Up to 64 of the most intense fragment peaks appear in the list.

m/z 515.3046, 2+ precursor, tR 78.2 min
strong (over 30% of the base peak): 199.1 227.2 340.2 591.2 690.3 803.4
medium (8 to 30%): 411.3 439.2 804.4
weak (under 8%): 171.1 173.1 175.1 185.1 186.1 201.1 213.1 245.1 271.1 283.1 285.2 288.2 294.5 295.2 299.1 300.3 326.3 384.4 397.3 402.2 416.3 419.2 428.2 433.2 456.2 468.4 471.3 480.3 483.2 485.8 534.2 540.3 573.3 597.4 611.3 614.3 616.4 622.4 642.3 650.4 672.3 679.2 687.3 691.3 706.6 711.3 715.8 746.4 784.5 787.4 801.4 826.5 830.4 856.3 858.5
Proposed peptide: LILVGDGGTGK
Reliability: very high
Theoretical neutral mass: 1028.5866 Da | Precursor mass error: +7.8 ppm | Intensity explained: 77% | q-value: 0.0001 | Precursor neutral mass: 1028.595 Da | Residues the ladder does not order: G7-T9, G10-K11
Labelled peaks: a2 (199.1), b2 (227.2), b3 (340.2), a4 (411.3), y5 (419.2), b4 (439.2), y6 (534.2), y7 (591.2), b6 (611.3), y8-H2O (672.3), y8 (690.3), y8 iso1 (691.3), y9 (803.4), y9 iso1 (804.4), b9 (826.5)

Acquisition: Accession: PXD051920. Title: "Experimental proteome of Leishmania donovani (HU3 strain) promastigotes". The sample under study is from Leishmania donovani. Recorded for this sample: strain: HU3; material: promastigote cells; time: mid-logarithmic growth phase; medium: RPMI with 10% fetal bovine serum and hemin. The proteins had been digested by trypsin. The mass spectrometer was LTQ Orbitrap Velos. Low-resolution MS/MS; allow 0.5 m/z on fragment masses.